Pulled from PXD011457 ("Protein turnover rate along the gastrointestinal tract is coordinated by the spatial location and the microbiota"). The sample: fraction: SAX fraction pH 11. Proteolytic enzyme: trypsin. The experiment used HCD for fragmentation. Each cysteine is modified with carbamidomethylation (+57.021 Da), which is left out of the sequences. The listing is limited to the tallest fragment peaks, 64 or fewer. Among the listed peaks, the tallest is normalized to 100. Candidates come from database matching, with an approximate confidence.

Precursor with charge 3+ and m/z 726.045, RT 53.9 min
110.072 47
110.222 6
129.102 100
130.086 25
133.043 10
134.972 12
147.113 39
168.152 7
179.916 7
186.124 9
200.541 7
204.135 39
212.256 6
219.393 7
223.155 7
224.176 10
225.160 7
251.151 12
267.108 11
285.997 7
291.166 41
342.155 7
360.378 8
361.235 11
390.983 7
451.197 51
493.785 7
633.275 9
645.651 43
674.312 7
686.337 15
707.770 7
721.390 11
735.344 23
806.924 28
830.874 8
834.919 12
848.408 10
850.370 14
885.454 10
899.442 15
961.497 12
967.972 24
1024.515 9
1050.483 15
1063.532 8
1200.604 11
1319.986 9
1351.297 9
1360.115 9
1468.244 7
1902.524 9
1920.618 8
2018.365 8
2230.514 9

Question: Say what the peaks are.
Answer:
- 110.072: imm(H)
- 129.102: y1-H2O
- 130.086: y1-NH3
- 133.043: imm(C(cam))
- 147.113: y1
- 186.124: y2-H2O
- 204.135: y2
- 223.155: int(LH-CO)
- 224.176: b2-H2O
- 225.160: b2-NH3
- 251.151: int(LH)
- 267.108: int(HE)
- 291.166: y3
- 361.235: b3-H2O
- 451.197: y4
- 645.651: y17+++
- 721.390: b12++
- 735.344: y7
- 806.924: b14++
- 834.919: y15++
- 850.370: y8
- 899.442: y16++
- 967.972: y17++
- 1024.515: y18++
- 1050.483: y10

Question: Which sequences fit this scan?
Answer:
* KLHEYSRVITVDGNICSGK: 99%